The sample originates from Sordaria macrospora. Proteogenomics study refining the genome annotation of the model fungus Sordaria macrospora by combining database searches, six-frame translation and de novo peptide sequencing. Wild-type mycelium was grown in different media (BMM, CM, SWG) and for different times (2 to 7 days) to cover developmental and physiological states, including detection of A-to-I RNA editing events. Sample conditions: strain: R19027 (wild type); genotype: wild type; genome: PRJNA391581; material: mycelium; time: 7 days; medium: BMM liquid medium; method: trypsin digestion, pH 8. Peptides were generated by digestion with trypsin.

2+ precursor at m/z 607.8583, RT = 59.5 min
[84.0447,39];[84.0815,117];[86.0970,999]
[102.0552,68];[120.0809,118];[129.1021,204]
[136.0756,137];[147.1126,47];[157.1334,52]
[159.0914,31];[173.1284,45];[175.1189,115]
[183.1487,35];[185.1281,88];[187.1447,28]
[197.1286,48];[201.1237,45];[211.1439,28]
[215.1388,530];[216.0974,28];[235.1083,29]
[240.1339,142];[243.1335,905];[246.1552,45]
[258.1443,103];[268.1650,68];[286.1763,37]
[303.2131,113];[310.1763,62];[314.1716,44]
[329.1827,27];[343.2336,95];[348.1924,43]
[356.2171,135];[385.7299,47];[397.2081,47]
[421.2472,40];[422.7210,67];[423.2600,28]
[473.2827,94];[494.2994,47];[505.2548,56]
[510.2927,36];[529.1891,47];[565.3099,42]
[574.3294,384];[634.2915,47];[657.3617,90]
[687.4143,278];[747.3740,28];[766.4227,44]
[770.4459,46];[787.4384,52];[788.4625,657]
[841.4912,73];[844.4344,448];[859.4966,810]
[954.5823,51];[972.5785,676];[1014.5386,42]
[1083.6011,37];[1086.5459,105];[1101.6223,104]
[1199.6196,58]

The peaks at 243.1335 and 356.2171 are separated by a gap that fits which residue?
It works out to 113.0836, which fits leucine or isoleucine (L/I) (residue mass 113.0841).

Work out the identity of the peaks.
175.1189 -> y1, 246.1552 -> y2, 473.2827 -> y4, 574.3294 -> y5, 687.4143 -> y6, 788.4625 -> y7, 859.4966 -> y8, 972.5785 -> y9, 1101.6223 -> y10, 243.1335 -> b2, 356.2171 -> b3, 770.4459 -> y7-H2O, 385.7299 -> y7-H2O++, 841.4912 -> y8-H2O, 421.2472 -> y8-H2O++, 510.2927 -> b5-H2O, 215.1388 -> a2, 157.1334 -> internal-IA-CO, 185.1281 -> internal-IA, 216.0974 -> internal-TN, 268.1650 -> internal-IAT-H2O, 286.1763 -> internal-IAT, 314.1716 -> internal-EIA, 329.1827 -> internal-LTN, 84.0447 -> immonium E-H2O, 86.0970 -> immonium L/I, 102.0552 -> immonium E

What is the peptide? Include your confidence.
IEIATLTNIAR
Probability: 0.99

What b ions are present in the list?
b2 and b3.

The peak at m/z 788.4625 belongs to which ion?
You are looking at y7 at m/z 788.4625, which corresponds to the last 7 residues (TLTNIAR), charge 1+.

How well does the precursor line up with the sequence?
The deviation from the calculated m/z of 607.8588 is -0.8 ppm.